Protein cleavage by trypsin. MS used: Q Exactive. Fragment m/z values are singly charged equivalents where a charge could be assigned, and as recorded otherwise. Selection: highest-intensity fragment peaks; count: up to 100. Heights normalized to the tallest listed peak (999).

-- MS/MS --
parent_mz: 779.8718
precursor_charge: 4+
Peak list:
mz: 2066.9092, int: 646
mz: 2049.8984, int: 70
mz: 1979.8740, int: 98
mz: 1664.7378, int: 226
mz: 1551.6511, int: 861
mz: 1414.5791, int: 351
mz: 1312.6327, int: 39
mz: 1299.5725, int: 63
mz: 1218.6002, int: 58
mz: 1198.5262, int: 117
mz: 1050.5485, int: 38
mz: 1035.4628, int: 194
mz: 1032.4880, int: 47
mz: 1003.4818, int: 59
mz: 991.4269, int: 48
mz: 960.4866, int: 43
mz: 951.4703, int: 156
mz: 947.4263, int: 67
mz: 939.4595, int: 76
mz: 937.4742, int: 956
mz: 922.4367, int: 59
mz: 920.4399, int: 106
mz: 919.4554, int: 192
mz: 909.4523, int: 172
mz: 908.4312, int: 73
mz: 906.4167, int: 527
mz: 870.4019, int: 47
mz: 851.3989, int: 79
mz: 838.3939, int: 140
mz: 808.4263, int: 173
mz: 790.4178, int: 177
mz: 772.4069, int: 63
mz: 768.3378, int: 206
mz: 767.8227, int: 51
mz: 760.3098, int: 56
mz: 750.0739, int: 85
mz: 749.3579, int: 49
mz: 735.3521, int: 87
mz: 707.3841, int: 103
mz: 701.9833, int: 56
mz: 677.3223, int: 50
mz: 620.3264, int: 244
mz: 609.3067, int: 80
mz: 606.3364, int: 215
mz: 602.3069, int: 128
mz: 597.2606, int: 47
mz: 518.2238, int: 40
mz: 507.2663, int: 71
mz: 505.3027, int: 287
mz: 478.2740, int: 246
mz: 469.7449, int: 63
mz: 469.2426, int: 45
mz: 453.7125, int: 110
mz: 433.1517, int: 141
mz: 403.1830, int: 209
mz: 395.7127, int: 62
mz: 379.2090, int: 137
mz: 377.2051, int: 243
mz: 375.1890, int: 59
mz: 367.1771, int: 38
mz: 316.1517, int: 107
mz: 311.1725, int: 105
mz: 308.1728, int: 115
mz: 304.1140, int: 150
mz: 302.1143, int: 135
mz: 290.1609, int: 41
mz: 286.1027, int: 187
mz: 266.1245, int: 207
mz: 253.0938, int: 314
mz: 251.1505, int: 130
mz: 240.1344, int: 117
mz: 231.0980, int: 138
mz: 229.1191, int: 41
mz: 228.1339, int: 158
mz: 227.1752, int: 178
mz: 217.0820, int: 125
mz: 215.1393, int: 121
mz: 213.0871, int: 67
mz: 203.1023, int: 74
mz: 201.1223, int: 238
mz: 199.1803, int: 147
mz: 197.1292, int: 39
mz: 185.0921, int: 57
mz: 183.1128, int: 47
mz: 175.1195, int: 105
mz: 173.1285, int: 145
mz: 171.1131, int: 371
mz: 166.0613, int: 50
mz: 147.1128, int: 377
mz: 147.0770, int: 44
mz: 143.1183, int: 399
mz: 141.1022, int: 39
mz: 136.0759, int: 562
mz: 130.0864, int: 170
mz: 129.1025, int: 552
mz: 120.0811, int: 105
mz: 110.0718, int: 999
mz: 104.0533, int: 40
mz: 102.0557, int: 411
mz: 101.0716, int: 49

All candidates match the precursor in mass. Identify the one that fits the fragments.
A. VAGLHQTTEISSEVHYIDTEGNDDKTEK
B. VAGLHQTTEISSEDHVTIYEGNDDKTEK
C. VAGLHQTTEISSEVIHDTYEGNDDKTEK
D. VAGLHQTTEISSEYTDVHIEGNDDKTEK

C, that is, VAGLHQTTEISSEVIHDTYEGNDDKTEK. How many b and y ions does each candidate match? 21 for A, 21 for B, 26 for C and 20 for D.

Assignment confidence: 99%
Peaks accounted for: {"147.1128": "y1", "377.2051": "y3", "505.3027": "y4", "620.3264": "y5", "735.3521": "y6", "906.4167": "y8", "453.7125": "y8++", "1035.4628": "y9", "518.2238": "y9++", "1198.5262": "y10", "1299.5725": "y11", "1414.5791": "y12", "1551.6511": "y13", "1664.7378": "y14", "1979.8740": "y17", "2066.9092": "y18", "171.1131": "b2", "228.1339": "b3", "478.2740": "b5", "606.3364": "b6", "707.3841": "b7", "808.4263": "b8", "937.4742": "b9", "469.2426": "b9++", "1050.5485": "b10", "909.4523": "b17++", "129.1025": "y1-H2O", "130.0864": "y1-NH3", "602.3069": "y5-H2O", "767.8227": "y13-NH3++", "2049.8984": "y18-NH3", "790.4178": "b8-H2O", "395.7127": "b8-H2O++", "919.4554": "b9-H2O", "920.4399": "b9-NH3", "951.4703": "b18-NH3++", "1032.4880": "b19-H2O++", "143.1183": "a2", "173.1285": "internal-IS-CO", "183.1128": "internal-IS-H2O", "185.0921": "internal-TT-H2O", "201.1223": "internal-IS", "203.1023": "internal-TT", "213.0871": "internal-TE-H2O", "217.0820": "internal-SE", "229.1191": "internal-EV", "231.0980": "internal-TE", "251.1505": "internal-LH", "253.0938": "internal-HD", "266.1245": "internal-HQ", "286.1027": "internal-SSE-H2O", "304.1140": "internal-SSE", "308.1728": "internal-GLH", "316.1517": "internal-SEV", "379.2090": "internal-LHQ", "403.1830": "internal-SSEV", "101.0716": "Imm-Q", "102.0557": "Imm-E", "110.0718": "Imm-H", "136.0759": "Imm-Y"}